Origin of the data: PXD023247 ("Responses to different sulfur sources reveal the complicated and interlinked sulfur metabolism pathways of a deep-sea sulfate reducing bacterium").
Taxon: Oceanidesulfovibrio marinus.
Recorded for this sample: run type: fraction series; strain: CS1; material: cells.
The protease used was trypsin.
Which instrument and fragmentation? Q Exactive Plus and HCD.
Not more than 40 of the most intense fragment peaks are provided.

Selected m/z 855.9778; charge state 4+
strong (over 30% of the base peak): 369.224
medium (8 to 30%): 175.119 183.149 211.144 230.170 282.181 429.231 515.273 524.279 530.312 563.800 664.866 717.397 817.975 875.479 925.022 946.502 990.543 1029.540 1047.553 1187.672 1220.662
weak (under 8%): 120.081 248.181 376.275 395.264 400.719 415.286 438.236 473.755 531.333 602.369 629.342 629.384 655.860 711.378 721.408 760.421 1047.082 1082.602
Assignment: (tmt)-STLADTGATPLALMVDGK(tmt)PEAVLGVADPPR
Match confidence: almost certain, 99%
Competing matches: nothing close
Modifications: a TMT 6/10/11-plex tag on the N-terminus and a TMT 6/10/11-plex tag on K18 | Calculated mass: 3419.8740 Da | Intensity explained: 71% | Cleavages seen: 14 of 29 | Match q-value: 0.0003 | Order not shown by the fragments: S1-L3, T6-A8, P10-L11, V15-D16, G17-K18, P19-L23, G24-D27
Assignments: 175.119 y(1), 183.149 int PL-CO, 211.144 int PL, 230.170 whole tag, 282.181 int PLA, 369.224 y(3), 395.264 int PLAL, 415.286 int GK(tmt), 530.312 int DGK(tmt), 531.333 b(3), 602.369 b(4), 629.384 int VDGK(tmt), 711.378 y(7), 717.397 b(5), 817.975 y(14)²⁺, 925.022 y(16)²⁺, 946.502 b(8), 990.543 y(17)²⁺, 1029.540 b(9)-H2O, 1047.082 y(18)²⁺, 1047.553 b(9), 1082.602 y(19)²⁺, 1187.672 y(21)²⁺, 1220.662 y(12)